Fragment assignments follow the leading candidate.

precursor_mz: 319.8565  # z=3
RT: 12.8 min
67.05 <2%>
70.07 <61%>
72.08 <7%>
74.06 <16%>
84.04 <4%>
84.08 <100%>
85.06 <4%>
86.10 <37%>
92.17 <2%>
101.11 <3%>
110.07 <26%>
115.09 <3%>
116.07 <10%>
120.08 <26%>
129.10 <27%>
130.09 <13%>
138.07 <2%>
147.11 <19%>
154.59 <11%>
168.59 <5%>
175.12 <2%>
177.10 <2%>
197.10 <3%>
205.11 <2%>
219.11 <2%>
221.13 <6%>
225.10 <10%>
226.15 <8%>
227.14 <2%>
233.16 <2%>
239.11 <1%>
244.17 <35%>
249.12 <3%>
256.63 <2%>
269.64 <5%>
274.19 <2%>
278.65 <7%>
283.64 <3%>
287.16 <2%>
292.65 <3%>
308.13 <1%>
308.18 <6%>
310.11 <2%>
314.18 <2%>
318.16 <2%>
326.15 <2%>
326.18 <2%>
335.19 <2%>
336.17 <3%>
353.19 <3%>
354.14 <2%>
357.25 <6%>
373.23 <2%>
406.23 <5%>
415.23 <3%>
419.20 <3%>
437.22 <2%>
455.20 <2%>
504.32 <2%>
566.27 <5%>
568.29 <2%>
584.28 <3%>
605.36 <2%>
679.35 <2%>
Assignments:
  147.11 y1
  74.06 y1^2
  244.17 y2
  357.25 y3
  504.32 y4
  605.36 y5
  415.23 y7^2
  353.19 b3
  177.10 b3^2
  406.23 b7^2
  129.10 y1-H2O
  130.09 y1-NH3
  226.15 y2-H2O
  227.14 y2-NH3
  335.19 b3-H2O
  336.17 b3-NH3
  168.59 b3-NH3^2
  437.22 b4-NH3
  219.11 b4-NH3^2
  584.28 b5-NH3
  292.65 b5-NH3^2
  101.11 a1
  314.18 parent-NH3^3
  197.10 internal SH-CO
  221.13 internal TF-CO
  225.10 internal SH
  239.11 internal HT
  249.12 internal TF
  308.13 internal SHT-H2O
  326.15 internal SHT
  70.07 P immonium
  84.08 K-NH3 immonium
  86.10 L/I immonium
  110.07 H immonium
  120.08 F immonium
What it could be:
- KSHTFLPK (0.99)
Precursor mass error: +3.5 ppm
Taxon: Mus musculus
Observed mass: 956.548 Da
Order not fixed by the main ion series: S2-H3

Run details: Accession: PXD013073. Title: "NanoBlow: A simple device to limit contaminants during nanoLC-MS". The analysed material came from Mus musculus. Recorded for this sample: material: brain tryptic digest; dose: 500 ng peptide injected. Protein cleavage by trypsin. Fragmentation was carried out by HCD, with Q Exactive as the instrument.